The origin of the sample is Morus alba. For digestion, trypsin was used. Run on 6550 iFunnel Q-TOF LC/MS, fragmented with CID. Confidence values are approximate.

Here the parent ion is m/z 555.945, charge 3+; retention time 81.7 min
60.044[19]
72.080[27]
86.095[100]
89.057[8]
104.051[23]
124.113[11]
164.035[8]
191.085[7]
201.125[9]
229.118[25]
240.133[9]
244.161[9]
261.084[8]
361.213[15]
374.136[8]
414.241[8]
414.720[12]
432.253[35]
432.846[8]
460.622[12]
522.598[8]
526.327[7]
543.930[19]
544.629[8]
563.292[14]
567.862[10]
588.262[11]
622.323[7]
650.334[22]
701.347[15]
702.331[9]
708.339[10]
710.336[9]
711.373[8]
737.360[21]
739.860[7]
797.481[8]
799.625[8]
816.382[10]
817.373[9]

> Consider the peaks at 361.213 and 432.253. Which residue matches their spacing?
The step is 71.040; alanine (A) has residue mass 71.037 and matches it.

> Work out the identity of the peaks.
361.213,y(3)
432.253,y(4)
563.292,y(5)
650.334,y(6)
737.360,y(7)
229.118,b(2)
588.262,b(5)
701.347,b(6)
816.382,b(7)
414.241,y(4)-H2O
710.336,y(13)-H2O²⁺
201.125,a(2)
60.044,imm S
72.080,imm V
86.095,imm L/I
104.051,imm M

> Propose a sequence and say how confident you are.
IDVMELDLSSMASVR
Assignment confidence: 99%

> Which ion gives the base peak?
The ion imm L/I gives the peak at m/z 86.095; it corresponds to the immonium ion of leucine or isoleucine.

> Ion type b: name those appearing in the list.
b2, b5, b6 and b7.